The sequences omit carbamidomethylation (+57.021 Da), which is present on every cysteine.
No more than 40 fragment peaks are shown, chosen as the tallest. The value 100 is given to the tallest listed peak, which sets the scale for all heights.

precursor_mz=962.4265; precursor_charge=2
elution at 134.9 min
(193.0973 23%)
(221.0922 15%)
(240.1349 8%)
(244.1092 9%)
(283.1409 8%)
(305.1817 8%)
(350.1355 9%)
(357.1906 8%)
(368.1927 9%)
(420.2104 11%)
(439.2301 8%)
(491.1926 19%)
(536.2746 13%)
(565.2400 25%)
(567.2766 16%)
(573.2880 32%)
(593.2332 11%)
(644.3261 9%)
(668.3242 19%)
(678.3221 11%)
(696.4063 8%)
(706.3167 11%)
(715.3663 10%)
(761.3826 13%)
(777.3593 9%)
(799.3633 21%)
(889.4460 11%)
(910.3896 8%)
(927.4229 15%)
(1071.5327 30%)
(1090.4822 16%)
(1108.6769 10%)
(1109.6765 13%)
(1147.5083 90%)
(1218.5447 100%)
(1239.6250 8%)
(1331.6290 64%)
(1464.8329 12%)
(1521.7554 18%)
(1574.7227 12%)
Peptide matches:
1. GYEGWLAGYQMTFDSAK | 99%
PTMs: none
Calculated monoisotopic mass: 1922.8509 Da
Error: -6.5 ppm
Bonds covered: 12 of 16
From protein: Non-selective voltage-gated ion channel VDAC2 (VDAC2, P45880)
Neutral mass: 1922.838 Da
Matched peaks:
(193.0973 23%) = a2
(221.0922 15%) = b2
(240.1349 8%) = ?
(244.1092 9%) = internal-GW
(283.1409 8%) = ?
(305.1817 8%) = y3
(350.1355 9%) = b3
(357.1906 8%) = internal-GWL
(368.1927 9%) = ?
(420.2104 11%) = y4
(439.2301 8%) = ?
(491.1926 19%) = ?
(536.2746 13%) = ?
(565.2400 25%) = a5
(567.2766 16%) = y5
(573.2880 32%) = ?
(593.2332 11%) = b5
(644.3261 9%) = ?
(668.3242 19%) = y6
(678.3221 11%) = a6
(696.4063 8%) = ?
(706.3167 11%) = b6
(715.3663 10%) = ?
(761.3826 13%) = ?
(777.3593 9%) = b7
(799.3633 21%) = y7
(889.4460 11%) = ?
(910.3896 8%) = y8-NH3
(927.4229 15%) = y8
(1071.5327 30%) = ?
(1090.4822 16%) = y9
(1108.6769 10%) = ?
(1109.6765 13%) = ?
(1147.5083 90%) = y10
(1218.5447 100%) = y11
(1239.6250 8%) = ?
(1331.6290 64%) = y12
(1464.8329 12%) = ?
(1521.7554 18%) = ?
(1574.7227 12%) = y14

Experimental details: The biological source of the sample is Homo sapiens. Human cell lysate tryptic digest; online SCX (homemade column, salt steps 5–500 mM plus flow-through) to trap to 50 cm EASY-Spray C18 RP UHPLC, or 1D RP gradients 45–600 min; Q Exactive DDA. Sample conditions: run type: fraction series; material: cell lysate tryptic digest; method: 2D SCX-RP UHPLC-MS/MS, long gradients; fraction: SCX 20 mM salt step. Which fragmentation method? HCD.